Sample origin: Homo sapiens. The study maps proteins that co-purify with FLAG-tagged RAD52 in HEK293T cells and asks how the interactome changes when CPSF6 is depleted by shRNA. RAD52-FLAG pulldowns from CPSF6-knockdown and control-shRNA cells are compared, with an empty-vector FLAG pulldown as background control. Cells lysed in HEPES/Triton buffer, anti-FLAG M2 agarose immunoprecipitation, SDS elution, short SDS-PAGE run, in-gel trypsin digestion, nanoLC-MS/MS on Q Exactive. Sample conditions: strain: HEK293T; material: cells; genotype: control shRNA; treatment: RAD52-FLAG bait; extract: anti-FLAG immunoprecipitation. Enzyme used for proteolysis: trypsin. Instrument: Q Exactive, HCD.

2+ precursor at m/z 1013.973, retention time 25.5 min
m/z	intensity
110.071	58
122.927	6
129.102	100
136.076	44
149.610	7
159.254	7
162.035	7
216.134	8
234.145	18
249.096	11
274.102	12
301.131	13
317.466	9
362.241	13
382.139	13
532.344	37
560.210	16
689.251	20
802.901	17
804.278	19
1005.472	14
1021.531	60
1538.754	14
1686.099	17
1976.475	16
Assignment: DGSYHEDVGYGVSEGLKSK
Certainty: 90%
Not ruled out: -
Chemical formula: C87H131N23O33
Theoretical neutral mass: 2025.9280 Da
Explained intensity: 70%
Backbone bonds with an ion: 7 of 18
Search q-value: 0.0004
Observed mass: 2025.931 Da
Peaks accounted for: 234.145 y2 +SK, 362.241 y3 +K, 532.344 y5 +GL, 802.901 y15²⁺, 560.210 b5, 689.251 b6 +E, 804.278 b7 +D, 129.102 y1-H2O, 216.134 y2-H2O, 274.102 int. SEG, 301.131 int. YH, 382.139 int. HED, 110.071 immonium H, 136.076 immonium Y